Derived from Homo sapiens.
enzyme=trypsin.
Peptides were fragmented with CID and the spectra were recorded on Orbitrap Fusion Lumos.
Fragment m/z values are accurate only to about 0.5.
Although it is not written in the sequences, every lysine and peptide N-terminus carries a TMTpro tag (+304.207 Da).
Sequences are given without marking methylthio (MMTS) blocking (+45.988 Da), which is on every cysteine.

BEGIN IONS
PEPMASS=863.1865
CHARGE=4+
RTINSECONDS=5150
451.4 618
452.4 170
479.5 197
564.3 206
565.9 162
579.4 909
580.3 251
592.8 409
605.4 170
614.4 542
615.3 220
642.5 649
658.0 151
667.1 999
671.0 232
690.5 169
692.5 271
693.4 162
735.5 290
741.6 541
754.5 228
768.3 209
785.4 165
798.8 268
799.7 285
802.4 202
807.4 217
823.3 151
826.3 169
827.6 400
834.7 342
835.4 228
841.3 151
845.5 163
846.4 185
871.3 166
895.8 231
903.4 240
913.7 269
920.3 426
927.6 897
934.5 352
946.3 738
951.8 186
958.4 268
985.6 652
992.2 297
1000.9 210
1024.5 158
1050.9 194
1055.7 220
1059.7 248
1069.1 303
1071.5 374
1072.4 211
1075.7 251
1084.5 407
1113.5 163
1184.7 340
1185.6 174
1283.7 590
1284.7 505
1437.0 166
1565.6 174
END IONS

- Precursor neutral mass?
  A neutral mass of 3448.717 Da follows from (m/z − 1.00728) × 4.

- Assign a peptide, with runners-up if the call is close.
  DDM[Oxidation]LYILVGQQGEDACPSTNQLIQK
Est. probability: 0.99

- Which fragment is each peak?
  451.4 → y1
579.4 → y2
692.5 → y3
667.1 → y9^2
741.6 → y10^2
834.7 → y12^2
927.6 → y14^2
1055.7 → y16^2
958.4 → b5
1071.5 → b6
1184.7 → b7
592.8 → b7^2
1283.7 → b8
642.5 → b8^2
671.0 → b9^2
827.6 → b12^2
1059.7 → b16^2
452.4 → y1 iso1
580.3 → y2 iso1
1072.4 → b6 iso1
1185.6 → b7 iso1
1284.7 → b8 iso1